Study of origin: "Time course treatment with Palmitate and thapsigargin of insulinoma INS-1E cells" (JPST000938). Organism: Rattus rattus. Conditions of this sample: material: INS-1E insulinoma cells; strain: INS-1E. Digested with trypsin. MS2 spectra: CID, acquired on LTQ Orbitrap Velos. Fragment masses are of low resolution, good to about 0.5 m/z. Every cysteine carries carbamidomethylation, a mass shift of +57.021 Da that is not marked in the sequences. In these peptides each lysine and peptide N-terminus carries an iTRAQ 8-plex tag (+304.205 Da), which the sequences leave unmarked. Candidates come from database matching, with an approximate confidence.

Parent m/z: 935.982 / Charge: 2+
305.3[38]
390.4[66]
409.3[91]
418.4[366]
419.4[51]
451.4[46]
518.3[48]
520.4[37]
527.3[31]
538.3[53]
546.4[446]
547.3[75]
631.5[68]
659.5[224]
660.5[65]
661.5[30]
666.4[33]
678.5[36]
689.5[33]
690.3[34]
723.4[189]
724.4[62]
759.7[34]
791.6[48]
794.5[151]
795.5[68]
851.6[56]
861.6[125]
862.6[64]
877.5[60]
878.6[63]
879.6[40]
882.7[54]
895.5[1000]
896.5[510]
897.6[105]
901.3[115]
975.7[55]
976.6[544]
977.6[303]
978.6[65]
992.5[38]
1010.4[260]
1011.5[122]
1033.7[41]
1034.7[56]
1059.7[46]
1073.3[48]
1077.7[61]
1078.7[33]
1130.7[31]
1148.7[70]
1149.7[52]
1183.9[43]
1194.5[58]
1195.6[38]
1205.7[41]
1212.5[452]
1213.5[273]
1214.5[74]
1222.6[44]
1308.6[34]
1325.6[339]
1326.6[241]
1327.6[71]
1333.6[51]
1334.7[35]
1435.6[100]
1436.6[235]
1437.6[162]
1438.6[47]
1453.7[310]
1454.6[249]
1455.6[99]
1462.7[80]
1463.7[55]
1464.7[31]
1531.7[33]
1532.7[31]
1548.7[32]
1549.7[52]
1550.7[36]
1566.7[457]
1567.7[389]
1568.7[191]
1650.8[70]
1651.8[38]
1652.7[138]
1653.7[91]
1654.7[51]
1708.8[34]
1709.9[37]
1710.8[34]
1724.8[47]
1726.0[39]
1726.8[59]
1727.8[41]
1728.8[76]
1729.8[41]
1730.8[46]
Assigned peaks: 305.3 (y2-NH3); 390.4 (a1); 409.3 (y3); 418.4 (b1); 419.4 (b1 13C); 518.3 (a2); 538.3 (y4); 546.4 (b2); 547.3 (b2 13C); 631.5 (a3); 659.5 (b3); 660.5 (b3 13C); 666.4 (y5); 723.4 (y6); 724.4 (y6 13C); 794.5 (y7); 795.5 (y7 13C); 861.6 (b4); 862.6 (b4 13C); 877.5 (y8-H2O); 895.5 (y8); 896.5 (y8 13C); 976.6 (b5); 977.6 (b5 13C); 992.5 (y9-H2O); 1010.4 (y9); 1011.5 (y9 13C); 1059.7 (b6-H2O); 1077.7 (b6); 1078.7 (b6 13C); 1130.7 (b7-H2O); 1148.7 (b7); 1149.7 (b7 13C); 1194.5 (y10-H2O); 1205.7 (b8); 1212.5 (y10); 1213.5 (y10 13C); 1308.6 (y11-NH3); 1325.6 (y11); 1326.6 (y11 13C); 1435.6 (y12-H2O); 1436.6 (y12-NH3); 1437.6 (y12-NH3 13C); 1453.7 (y12); 1454.6 (y12 13C); 1462.7 (b10); 1463.7 (b10 13C); 1531.7 (b11-H2O); 1549.7 (b11); 1550.7 (b11 13C)
Candidate peptides:
1. LQIW[Oxidation]DTAGQESFR, probability 90%
Modified residues: oxidation on W4; Calculated mass: 1869.9528 Da; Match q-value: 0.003; Observed mass: 1869.949 Da; Order not fixed by the main ion series: F12-R13